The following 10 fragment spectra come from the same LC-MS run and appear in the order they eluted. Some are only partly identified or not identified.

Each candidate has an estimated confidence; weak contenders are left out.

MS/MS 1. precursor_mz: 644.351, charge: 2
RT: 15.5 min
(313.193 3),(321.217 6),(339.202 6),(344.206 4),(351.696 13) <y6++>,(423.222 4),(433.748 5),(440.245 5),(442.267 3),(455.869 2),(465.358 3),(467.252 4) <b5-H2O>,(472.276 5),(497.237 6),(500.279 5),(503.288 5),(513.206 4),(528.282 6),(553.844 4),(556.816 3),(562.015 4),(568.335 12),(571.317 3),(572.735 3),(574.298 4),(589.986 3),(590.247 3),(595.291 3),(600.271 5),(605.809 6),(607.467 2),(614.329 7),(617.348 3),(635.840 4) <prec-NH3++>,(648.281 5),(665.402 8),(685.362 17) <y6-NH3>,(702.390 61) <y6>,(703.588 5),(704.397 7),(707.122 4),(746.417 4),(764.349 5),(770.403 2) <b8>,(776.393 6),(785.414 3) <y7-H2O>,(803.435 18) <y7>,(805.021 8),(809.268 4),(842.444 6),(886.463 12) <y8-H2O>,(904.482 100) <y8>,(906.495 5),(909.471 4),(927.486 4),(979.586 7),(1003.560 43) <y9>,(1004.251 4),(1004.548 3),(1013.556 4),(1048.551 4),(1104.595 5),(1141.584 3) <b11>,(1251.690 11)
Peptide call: ANVVTTPSTNRK
Match confidence: 99%
Modifications: none

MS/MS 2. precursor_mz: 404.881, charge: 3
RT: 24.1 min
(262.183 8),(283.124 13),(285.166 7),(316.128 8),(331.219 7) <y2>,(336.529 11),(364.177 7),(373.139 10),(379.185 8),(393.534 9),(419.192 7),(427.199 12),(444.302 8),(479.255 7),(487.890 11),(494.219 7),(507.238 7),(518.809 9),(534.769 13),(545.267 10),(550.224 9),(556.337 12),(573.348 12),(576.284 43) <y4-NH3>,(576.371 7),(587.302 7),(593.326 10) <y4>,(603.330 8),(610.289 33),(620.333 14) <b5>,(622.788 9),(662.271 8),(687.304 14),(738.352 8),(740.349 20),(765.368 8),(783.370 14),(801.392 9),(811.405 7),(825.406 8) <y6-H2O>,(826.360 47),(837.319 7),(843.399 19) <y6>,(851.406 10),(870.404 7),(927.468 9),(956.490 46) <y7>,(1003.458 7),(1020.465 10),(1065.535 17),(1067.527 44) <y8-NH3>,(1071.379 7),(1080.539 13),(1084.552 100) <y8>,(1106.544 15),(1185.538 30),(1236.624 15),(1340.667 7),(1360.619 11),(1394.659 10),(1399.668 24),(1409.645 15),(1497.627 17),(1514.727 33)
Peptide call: KQLSYFDRR
Match confidence: 75%

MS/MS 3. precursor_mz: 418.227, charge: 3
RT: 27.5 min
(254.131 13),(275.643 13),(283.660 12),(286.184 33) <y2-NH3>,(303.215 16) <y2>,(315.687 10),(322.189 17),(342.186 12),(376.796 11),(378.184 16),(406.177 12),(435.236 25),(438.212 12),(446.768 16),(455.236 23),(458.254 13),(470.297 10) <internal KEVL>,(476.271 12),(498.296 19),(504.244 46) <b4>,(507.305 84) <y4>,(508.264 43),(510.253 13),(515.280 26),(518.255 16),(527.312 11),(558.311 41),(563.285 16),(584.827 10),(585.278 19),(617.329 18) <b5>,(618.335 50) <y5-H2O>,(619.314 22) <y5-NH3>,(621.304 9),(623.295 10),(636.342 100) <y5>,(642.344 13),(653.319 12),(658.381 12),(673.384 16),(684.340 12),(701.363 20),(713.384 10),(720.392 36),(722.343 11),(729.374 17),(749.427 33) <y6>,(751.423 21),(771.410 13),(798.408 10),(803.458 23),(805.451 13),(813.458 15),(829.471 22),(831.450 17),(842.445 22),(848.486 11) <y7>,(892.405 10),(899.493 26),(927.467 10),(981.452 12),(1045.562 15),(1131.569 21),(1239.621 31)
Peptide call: M[Oxidation]KEVLEGFRK
Match confidence: 99%
Modifications: oxidation on M1

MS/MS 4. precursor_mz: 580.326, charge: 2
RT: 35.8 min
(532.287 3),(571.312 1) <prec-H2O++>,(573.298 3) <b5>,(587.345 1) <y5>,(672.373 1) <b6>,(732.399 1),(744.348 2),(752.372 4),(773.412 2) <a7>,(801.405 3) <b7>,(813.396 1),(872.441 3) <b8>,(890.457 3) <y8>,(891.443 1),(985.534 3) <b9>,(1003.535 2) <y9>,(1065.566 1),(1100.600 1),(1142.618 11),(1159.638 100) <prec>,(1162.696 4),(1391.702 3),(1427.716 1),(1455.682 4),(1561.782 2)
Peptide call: RLSSEVEALR
Match confidence: 90%
Modifications: none

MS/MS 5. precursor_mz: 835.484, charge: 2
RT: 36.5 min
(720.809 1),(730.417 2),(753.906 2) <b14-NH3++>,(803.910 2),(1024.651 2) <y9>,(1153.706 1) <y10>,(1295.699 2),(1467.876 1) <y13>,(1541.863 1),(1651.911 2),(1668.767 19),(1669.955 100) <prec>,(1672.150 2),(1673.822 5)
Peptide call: TTNTVEPLRGNLVKK
Match confidence: 60%

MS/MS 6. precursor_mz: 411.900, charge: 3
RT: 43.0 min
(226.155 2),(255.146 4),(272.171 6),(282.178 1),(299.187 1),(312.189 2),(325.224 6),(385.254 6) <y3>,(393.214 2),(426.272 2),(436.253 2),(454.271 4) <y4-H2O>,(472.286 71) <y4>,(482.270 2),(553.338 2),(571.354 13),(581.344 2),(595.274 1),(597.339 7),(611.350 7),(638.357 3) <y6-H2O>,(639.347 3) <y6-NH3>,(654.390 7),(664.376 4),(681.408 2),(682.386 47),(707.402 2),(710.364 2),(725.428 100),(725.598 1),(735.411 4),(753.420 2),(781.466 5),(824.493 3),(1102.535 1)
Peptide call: GRQVHSPSPLR
Match confidence: 60%

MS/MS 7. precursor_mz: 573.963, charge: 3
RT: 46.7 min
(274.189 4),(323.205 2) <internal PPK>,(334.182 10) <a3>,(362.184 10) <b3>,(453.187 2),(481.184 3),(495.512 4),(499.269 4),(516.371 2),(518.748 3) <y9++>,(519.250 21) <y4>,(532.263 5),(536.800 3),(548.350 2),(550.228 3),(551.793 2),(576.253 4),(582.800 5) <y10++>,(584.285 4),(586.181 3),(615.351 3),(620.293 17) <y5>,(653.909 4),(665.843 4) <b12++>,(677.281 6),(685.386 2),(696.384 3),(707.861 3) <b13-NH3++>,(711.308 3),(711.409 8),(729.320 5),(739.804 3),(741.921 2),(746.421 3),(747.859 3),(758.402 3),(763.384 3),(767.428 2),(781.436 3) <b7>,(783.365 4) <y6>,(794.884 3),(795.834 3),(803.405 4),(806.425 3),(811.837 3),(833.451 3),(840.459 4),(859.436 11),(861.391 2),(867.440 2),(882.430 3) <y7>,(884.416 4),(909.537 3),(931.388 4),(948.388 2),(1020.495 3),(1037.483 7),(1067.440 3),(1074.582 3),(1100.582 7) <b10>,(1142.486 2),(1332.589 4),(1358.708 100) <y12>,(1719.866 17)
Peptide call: [Gln->pyro-Glu]-QIHPPKPGVYTETNR
Match confidence: 99%
Modifications: cyclisation to pyroglutamate on the N-terminus

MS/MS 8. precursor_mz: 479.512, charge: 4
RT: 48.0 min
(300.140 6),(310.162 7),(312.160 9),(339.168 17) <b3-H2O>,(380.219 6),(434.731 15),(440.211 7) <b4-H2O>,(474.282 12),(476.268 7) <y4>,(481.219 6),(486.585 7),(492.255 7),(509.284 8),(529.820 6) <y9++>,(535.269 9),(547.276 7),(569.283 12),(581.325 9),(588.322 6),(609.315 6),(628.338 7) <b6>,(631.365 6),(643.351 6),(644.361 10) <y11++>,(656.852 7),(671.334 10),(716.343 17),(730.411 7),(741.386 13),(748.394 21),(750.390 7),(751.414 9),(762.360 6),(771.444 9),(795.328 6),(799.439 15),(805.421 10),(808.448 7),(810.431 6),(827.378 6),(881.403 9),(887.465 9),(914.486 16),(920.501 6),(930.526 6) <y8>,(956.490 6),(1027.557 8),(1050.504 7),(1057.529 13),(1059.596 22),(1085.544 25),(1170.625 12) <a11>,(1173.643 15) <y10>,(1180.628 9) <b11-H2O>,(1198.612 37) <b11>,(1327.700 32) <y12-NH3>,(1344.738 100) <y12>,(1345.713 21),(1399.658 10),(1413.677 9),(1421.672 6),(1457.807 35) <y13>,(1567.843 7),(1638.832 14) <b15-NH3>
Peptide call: QLDTLGNDKGRLQSELK
Match confidence: 99%
Modifications: none

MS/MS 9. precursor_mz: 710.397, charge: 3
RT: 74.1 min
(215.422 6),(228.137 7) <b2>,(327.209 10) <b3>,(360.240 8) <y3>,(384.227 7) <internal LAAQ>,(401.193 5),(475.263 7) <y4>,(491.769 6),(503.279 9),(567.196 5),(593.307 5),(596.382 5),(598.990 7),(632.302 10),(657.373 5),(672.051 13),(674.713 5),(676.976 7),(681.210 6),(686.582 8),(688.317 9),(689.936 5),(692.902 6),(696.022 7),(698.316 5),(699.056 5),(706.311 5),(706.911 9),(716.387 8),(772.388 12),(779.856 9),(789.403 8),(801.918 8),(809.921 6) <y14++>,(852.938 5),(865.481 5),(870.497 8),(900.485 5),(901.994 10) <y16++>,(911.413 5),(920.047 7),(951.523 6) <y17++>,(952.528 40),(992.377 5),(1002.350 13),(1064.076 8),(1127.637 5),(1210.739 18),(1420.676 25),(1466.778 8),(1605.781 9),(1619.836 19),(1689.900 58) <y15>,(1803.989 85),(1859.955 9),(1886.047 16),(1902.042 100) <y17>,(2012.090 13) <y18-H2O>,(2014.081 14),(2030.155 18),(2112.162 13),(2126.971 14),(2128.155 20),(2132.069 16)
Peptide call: VQVLAAQLLSDM[Oxidation]KLQDGKR
Match confidence: 90%
Modifications: oxidation on M12

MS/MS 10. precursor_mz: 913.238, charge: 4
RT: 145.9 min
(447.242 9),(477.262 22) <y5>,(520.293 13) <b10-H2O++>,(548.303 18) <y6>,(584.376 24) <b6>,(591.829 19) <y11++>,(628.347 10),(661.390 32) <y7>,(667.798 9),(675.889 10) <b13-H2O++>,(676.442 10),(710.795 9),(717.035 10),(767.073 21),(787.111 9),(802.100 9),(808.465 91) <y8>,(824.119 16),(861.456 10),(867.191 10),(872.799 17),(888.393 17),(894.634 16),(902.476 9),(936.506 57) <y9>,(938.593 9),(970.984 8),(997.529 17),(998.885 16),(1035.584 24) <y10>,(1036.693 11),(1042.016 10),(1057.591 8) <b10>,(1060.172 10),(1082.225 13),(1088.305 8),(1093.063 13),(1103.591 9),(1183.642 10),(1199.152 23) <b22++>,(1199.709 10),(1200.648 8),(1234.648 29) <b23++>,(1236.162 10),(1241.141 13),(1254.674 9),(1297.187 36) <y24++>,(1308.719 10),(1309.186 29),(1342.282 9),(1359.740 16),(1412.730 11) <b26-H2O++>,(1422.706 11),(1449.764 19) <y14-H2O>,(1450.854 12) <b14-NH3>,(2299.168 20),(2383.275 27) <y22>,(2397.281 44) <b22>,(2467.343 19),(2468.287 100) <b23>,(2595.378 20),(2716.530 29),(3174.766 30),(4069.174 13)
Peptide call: AGLTLKPQTFPLTVTDRPVM[Oxidation]DVAFVQFLASVSGK
Match confidence: 90%
Modifications: oxidation on M20

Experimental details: Sampled organism(s): Homo sapiens. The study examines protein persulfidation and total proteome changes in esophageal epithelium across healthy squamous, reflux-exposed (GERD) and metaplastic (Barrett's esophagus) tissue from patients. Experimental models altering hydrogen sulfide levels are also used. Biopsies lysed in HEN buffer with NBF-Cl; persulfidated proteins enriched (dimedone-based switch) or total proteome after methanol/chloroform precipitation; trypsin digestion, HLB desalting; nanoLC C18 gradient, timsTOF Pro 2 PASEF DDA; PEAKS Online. The sample: material: esophageal biopsy. The protein sample was treated with trypsin for digestion. The data come from timsTOF Pro 2.